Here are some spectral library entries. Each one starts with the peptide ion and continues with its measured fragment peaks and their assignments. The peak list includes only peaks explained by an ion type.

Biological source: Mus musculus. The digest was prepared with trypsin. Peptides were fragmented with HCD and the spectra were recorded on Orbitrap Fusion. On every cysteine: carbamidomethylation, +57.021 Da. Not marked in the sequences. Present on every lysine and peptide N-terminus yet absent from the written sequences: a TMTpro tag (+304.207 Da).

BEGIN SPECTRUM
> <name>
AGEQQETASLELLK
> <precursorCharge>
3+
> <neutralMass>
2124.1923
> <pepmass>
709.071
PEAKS
102.06: 43 immonium E; 173.13: 122 int(SL-CO); 201.12: 109 int(SL);
240.10: 86 int(EQ-H2O); 243.13: 97 int(LE); 257.12: 44 int(QQ);
258.11: 51 int(EQ); 305.22: 99 intact tag; 330.17: 45 int(SLE);
376.25: 139 b1; 433.28: 61 b2; 451.32: 999 y1;
562.32: 356 b3; 564.41: 661 y2; 677.49: 274 y3;
690.38: 483 b4; 788.52: 99 y4-H2O; 806.53: 288 y4;
818.44: 250 b5; 919.62: 92 y5; 947.48: 260 b6;
1030.51: 64 b7-H2O; 1048.53: 77 b7; 1119.56: 96 b8;
1188.58: 144 b9-H2O; 1206.59: 90 b9
END SPECTRUM
Reliability: 99%